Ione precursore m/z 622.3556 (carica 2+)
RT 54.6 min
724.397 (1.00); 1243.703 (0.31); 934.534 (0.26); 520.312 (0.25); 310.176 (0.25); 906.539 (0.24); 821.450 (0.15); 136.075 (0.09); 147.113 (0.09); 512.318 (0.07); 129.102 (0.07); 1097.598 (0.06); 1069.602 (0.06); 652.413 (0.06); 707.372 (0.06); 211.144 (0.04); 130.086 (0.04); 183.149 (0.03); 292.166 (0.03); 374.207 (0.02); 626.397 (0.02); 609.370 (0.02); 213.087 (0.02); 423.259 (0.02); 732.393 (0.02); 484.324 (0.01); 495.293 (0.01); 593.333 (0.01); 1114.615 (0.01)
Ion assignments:
y1: 147.113
y2: 310.176
y3: 423.259
y4: 520.312
y6: 732.393
b4: 512.318
b5: 609.370
b6: 724.397
b7: 821.450
b8: 934.534
b9: 1097.598
y1-H2O: 129.102
y1-NH3: 130.086
y2-H2O: 292.166
b4-NH3: 495.293
b6-NH3: 707.372
a4: 484.324
a8: 906.539
a9: 1069.602
prec: 1243.703
internal LP-CO: 183.149
internal LP: 211.144
internal PD: 213.087
internal PIY: 374.207
immonium Y: 136.075
Best match: REILPDPIYK - secure, 99%
Elemental formula: C58H94N14O16
Precursor mass error: -0.5 ppm
Intensity explained: 97%
Cleavages seen: 6 of 9
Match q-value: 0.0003
Order not shown by the fragments: R1-L4

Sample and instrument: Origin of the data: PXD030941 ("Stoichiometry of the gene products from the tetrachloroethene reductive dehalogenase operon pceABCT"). Digestion of the proteins employed trypsin. Spectra were acquired on Orbitrap Exploris 480.